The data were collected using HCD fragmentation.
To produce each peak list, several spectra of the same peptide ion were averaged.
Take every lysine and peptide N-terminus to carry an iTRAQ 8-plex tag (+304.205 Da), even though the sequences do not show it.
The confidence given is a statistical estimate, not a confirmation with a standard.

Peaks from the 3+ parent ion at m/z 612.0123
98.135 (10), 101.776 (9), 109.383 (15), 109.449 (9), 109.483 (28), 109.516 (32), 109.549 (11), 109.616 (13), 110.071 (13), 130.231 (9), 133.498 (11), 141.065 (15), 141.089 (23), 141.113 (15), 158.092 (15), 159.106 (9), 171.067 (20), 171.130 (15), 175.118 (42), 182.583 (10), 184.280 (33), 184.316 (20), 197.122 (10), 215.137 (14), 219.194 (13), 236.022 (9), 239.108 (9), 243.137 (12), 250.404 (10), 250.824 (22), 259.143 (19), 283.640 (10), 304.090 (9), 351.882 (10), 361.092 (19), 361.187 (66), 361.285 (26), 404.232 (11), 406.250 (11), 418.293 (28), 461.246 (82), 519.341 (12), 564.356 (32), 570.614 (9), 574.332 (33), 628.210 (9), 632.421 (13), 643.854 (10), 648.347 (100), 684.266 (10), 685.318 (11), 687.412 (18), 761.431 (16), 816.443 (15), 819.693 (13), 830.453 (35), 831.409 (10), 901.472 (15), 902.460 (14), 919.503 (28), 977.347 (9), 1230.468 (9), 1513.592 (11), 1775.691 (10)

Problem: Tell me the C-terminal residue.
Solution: Arginine (R)

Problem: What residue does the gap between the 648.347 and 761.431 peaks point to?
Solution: They sit 113.084 apart, and that matches leucine or isoleucine (L/I) (residue mass 113.084).

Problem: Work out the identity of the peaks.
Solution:
m/z 175.118: y(1) +R
m/z 404.232: y(4) +GAT
m/z 461.246: y(5) +G
m/z 574.332: y(6) +I
m/z 687.412: y(7) +L
m/z 816.443: y(8) +E
m/z 418.293: b(1) +I
m/z 648.347: b(3) +DD
m/z 761.431: b(4) +I
m/z 919.503: b(6) +SA
m/z 158.092: y(1)-NH3
m/z 259.143: y(2)-NH3
m/z 830.453: b(5)-H2O
m/z 901.472: b(6)-H2O
m/z 902.460: b(6)-H2O iso1

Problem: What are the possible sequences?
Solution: IDDISAVELIGGATR
Est. probability: 99%

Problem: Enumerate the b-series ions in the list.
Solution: b1, b3, b4 and b6.

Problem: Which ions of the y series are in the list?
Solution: y1, y4, y5, y6, y7 and y8.

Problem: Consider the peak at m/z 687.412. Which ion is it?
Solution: At m/z 687.412 the ion is y(7), which denotes the last 7 residues (LIGGATR), charge 1+.

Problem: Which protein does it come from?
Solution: Heat shock 70 kDa protein 17 (HSP70-17, F4JMJ1), residues 366 to 380.